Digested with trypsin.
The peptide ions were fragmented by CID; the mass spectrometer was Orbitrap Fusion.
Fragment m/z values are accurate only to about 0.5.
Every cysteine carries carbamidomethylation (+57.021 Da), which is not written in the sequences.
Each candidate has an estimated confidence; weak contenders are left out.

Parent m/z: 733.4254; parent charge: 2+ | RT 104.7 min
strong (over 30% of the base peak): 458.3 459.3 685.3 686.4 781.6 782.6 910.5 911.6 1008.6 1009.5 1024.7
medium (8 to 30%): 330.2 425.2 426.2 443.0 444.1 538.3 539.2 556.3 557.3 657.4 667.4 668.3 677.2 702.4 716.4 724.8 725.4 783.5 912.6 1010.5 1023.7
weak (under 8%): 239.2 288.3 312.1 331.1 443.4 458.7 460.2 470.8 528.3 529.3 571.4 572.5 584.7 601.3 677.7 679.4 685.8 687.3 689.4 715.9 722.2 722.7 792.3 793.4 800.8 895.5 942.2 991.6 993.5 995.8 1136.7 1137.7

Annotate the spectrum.
b3-H2O = 312.1, b3 = 330.2, b4-H2O = 425.2, y4 = 458.3, a5 = 528.3, b5-H2O = 538.3, b5 = 556.3, y5 = 571.4, b6-H2O = 667.4, b6 = 685.3, y7 = 781.6, b7 = 782.6, b7 iso1 = 783.5, b8 = 895.5, y8 = 910.5, b9 = 1008.6, y9 = 1023.7, y10 = 1136.7

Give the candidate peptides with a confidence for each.
EAEILEPLIPTIK (99%)

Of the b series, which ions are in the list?
b3, b5, b6, b7, b8 and b9.

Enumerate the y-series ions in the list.
y4, y5, y7, y8, y9 and y10.

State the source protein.
Coatomer subunit beta (AB1Y20_001999, A0AB34JA88), residues 127 to 139.